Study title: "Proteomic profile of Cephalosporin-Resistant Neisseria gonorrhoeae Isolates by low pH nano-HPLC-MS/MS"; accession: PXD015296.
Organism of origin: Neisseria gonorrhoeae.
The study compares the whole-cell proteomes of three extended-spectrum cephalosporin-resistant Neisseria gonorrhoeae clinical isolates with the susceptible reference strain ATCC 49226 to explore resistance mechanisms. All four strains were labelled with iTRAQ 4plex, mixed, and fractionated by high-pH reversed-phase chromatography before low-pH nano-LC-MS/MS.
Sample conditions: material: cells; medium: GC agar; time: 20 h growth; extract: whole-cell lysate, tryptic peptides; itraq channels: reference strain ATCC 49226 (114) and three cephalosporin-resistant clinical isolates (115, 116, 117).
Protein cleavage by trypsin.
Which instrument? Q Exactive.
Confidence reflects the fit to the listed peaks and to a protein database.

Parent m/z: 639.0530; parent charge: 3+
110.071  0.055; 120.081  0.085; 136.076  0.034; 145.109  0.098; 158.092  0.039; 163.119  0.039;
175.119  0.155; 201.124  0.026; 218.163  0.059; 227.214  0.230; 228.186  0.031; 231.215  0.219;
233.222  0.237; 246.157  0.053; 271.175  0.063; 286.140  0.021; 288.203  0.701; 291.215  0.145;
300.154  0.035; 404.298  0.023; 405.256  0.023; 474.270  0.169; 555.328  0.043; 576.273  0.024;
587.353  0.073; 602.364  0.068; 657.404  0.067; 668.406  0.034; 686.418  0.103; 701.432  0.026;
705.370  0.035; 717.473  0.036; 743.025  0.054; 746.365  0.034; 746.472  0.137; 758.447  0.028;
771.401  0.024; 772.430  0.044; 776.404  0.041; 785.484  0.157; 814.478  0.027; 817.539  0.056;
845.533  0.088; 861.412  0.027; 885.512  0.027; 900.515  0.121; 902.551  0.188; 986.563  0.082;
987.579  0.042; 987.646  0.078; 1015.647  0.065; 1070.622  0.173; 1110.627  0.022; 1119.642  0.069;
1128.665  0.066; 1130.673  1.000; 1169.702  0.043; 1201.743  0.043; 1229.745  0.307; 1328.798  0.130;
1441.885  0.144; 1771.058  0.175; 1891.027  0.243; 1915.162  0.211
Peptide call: [iTRAQ4plex]-TIDK[iTRAQ4plex]VGIDVVLADLR (99%)
PTMs: an iTRAQ 4-plex tag on the N-terminus and an iTRAQ 4-plex tag on K4
Molecular formula: C80[13C]6H151N21[15N]2O25
Calculated mass: 1914.1393 Da
Precursor error: -1.1 ppm
Bond coverage: 12 of 14
Protein match: Large ribosomal subunit protein bL28 (rpmB, Q5F682)
Position in protein: 58-72
Measured neutral mass: 1914.137 Da
Order not fixed by the main ion series: I2-D3, A12-D13
Assignments:
175.119 → y(1)+
288.203 → y(2)+
587.353 → y(5)+
686.418 → y(6)+
785.484 → y(7)+
900.515 → y(8)+
1070.622 → y(10)+
1169.702 → y(11)+
246.157 → b(1)+
474.270 → b(3)+
746.472 → b(4)+
845.533 → b(5)+
902.551 → b(6)+
1015.647 → b(7)+
1130.673 → b(8)+
1229.745 → b(9)+
1328.798 → b(10)+
1441.885 → b(11)+
814.478 → b(13)++
158.092 → y(1)-NH3+
271.175 → y(2)-NH3+
668.406 → y(6)-H2O+
218.163 → a(1)+
817.539 → a(5)+
987.646 → a(7)+
1201.743 → a(9)+
286.140 → internal-GID
300.154 → internal-LAD
145.109 → whole tag